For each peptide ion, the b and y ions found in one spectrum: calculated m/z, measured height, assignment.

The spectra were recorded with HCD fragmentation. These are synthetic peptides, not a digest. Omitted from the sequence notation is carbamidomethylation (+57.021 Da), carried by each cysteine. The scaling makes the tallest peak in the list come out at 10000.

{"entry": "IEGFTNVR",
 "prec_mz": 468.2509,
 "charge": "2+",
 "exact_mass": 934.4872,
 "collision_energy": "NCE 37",
 "mz_array": [693.368,822.410,175.119,489.278,243.134,388.230,274.187,636.346,300.155],
 "intensity_array": [10000,4700,2300,2000,1899,900,800,700,500],
 "ann": ["y6","y7","y1","y4","b2","y3","y2","y5","b3"]}

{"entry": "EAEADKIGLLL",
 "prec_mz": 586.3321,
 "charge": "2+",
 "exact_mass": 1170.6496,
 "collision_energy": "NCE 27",
 "mz_array": [132.102,245.186,927.478,842.535,971.577,771.497,201.087,656.471,330.130,520.785],
 "intensity_array": [10000,7002,6401,5298,4500,4199,3201,2100,1600,1200],
 "ann": ["y1","y2","b9","y8","y9","y7","b2","y6","b3","b10^2"]}

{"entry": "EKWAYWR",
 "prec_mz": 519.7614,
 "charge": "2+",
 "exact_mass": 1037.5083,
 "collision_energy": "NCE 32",
 "mz_array": [781.378,595.299,524.262,361.198,175.119,444.224,455.240,258.145,515.261],
 "intensity_array": [10000,5498,2500,1100,800,700,700,300,100],
 "ann": ["y5","y4","y3","y2","y1","b3","y6^2","b2","b4"]}

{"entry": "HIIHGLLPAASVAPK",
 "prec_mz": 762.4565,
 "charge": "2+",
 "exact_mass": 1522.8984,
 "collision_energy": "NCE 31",
 "mz_array": [244.166,251.150,784.483,740.430,1160.679,1273.763,364.234,315.203,1280.747,671.399,501.293,147.113,580.843,853.514,555.825,476.790,512.313,637.385,558.315,966.598,1110.642,1209.710,952.573,392.745,414.271,441.271,572.340],
 "intensity_array": [10000,7598,5000,4199,3899,3501,3401,2800,2500,2300,1899,1801,1801,1600,1500,1100,1100,1000,700,600,600,600,500,400,400,400,400],
 "ann": ["y2","b2","b7","y8","y12","y13","b3","y3","b13","b6","b4","y1","y12^2","y9","b11^2","b9^2","y11^2","y13^2","b5","y10","b11","b12","b9","b7^2","y4","b8^2","y6"]}

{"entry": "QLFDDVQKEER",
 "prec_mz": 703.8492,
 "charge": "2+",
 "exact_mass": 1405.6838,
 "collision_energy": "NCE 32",
 "mz_array": [1165.548,1018.480,788.426,903.453,689.358,304.162,583.278,561.299,175.119,242.150,433.204,452.230,509.744,639.820,389.218,394.717,1278.632,504.245,619.272],
 "intensity_array": [10000,5601,5000,4600,4500,3999,3601,3301,2600,2500,2200,1700,1700,1500,800,700,600,200,200],
 "ann": ["y9","y8","y6","y7","y5","y2","y9^2","y4","y1","b2","y3","y7^2","y8^2","y10^2","b3","y6^2","y10","b4","b5"]}

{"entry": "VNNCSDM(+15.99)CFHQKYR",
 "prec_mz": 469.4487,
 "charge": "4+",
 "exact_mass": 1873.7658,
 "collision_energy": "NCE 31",
 "mz_array": [519.751,694.298,593.268,650.782,214.119,439.735,594.336,731.395,366.201,774.313,466.277,175.119,338.182,516.544,328.162,488.192,878.463,554.559,690.251,575.224,513.204,395.848,1038.494],
 "intensity_array": [10000,9502,8799,7202,5098,5000,4900,4099,3899,3799,3601,3501,3201,2200,2100,1899,1899,1300,1300,1200,900,500,500],
 "ann": ["y7^2","y10^2","y8^2","y9^2","b2","y6^2","y4","y5","y5^2","y11^2","y3","y1","y2","y11^3","b3","b4","y6","y12^3","b6","b5","b12^3","y8^3","y7"]}

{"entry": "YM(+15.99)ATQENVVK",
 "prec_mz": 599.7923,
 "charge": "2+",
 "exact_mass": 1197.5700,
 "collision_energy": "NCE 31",
 "mz_array": [888.479,311.106,817.441,716.394,147.113,246.181,459.293,588.335,382.143,1035.514,518.261,345.250,854.335,953.403,483.191,611.249,409.224,740.292],
 "intensity_array": [10000,4199,3201,1500,1400,1400,1000,1000,900,900,600,400,300,300,200,200,100,100],
 "ann": ["y8","b2","y7","y6","y1","y2","y4","y5","b3","y9","y9^2","y3","b7","b8","b4","b5","y7^2","b6"]}

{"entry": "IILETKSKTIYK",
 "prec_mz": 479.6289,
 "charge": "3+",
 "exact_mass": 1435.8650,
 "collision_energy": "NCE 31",
 "mz_array": [605.856,662.398,227.175,484.792,147.113,549.314,739.435,310.176,968.578,524.308,867.530,1097.620,434.269,423.260,652.403],
 "intensity_array": [10000,3501,2500,2400,1801,1600,1300,1200,900,500,500,400,300,200,200],
 "ann": ["y10^2","y11^2","b2","y8^2","y1","y9^2","y6","y2","y8","y4","y7","y9","y7^2","y3","y5"]}

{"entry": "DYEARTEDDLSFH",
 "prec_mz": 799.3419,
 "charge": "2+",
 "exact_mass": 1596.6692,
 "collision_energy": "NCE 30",
 "mz_array": [156.077,303.145,1095.422,1442.607,390.177,980.396,1295.539,503.261,741.828,1208.507,595.775,618.288,279.098,408.140,865.369,548.215,635.278,648.273,733.315,963.405],
 "intensity_array": [10000,2500,2000,1500,1200,1100,1100,900,800,600,500,500,400,300,300,200,200,200,200,200],
 "ann": ["y1","y2","b9","b12","y3","b8","b11","y4","y12^2","b10","y10^2","y5","b2","b3","b7","b9^2","b5","b11^2","y6","y8"]}

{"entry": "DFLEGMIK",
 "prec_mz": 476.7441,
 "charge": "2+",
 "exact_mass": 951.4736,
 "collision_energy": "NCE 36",
 "mz_array": [690.385,260.197,577.301,448.259,147.113,263.103,391.237,376.187,837.454],
 "intensity_array": [10000,8076,8076,6924,6538,6152,1154,769,769],
 "ann": ["y6","y2","y5","y4","y1","b2","y3","b3","y7"]}

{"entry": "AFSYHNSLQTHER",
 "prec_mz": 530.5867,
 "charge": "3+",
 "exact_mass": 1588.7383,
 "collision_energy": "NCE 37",
 "mz_array": [984.486,542.268,561.276,670.327,870.443,175.119,441.220,219.113,304.162,783.411,686.324,1121.545,221.114,807.342,306.145,492.746,271.638,642.808,606.267,720.310,435.725,759.858],
 "intensity_array": [10000,7700,6802,6401,5801,4099,3799,3301,2700,2200,1899,1300,1100,1000,900,900,800,800,700,700,200,200],
 "ann": ["y8","y4","y9^2","y5","y7","y1","y3","b2","y2","y6","y11^2","y9","y3^2","b7","b3","y8^2","y4^2","y10^2","b5","b6","y7^2","y12^2"]}